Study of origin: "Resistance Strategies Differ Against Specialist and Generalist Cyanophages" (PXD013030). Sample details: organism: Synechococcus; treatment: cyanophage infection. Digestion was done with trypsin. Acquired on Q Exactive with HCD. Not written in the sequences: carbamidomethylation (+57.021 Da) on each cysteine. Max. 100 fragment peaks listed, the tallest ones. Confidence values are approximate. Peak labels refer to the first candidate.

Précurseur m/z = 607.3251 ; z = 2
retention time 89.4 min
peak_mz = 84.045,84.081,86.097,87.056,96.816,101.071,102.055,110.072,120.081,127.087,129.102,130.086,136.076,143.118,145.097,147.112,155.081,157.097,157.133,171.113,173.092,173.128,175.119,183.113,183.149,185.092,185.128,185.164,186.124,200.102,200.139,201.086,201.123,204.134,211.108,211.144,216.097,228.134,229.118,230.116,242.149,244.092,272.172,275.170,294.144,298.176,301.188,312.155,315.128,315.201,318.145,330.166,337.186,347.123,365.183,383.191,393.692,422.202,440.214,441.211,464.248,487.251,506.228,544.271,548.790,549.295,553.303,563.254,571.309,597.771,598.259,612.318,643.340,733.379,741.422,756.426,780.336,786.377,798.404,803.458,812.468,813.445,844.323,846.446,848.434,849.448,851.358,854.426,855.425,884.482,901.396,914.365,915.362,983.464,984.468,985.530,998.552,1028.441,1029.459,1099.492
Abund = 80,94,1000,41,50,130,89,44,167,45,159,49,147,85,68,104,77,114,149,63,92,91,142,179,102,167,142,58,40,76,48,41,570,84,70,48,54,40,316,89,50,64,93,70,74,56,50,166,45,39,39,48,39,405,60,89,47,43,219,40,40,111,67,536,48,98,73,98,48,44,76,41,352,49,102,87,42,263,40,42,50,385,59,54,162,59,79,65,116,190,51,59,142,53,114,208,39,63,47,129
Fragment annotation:
- 147.112: y1
- 204.134: y2
- 275.170: y3
- 487.251: y5
- 544.271: y6
- 643.340: y7
- 756.426: y8
- 813.445: y9
- 884.482: y10
- 985.530: y11
- 229.118: b2
- 330.166: b3
- 571.309: b6
- 129.102: y1-18
- 130.086: y1-17
- 186.124: y2-18
- 211.108: b2-18
- 312.155: b3-18
- 383.191: b4-18
- 440.214: b5-18
- 553.303: b6-18
- 102.055: a1
- 201.123: a2
- 127.087: int GP-28
- 143.118: int GL-28
- 145.097: int TA-28
- 155.081: int GP
- 157.097: int VG
- 171.113: int GL
- 173.092: int TA
- 242.149: int AGL
- 244.092: int DAG
- 84.045: imm. E-18
- 84.081: imm. K-17
- 86.097: imm. L/I
Possible peptides:
* EVTAGLVGPDAGK	0.99
PTMs: none | Molecular formula: C52H88N14O19 | Monoisotopic mass: 1212.6350 Da | Precursor error: +0.5 ppm | Share of listed intensity explained: 52% | Bond coverage: 10 of 12 | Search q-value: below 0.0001 | Observed mass: 1212.636 Da | Order taken from the database: E1-V2, P9-D10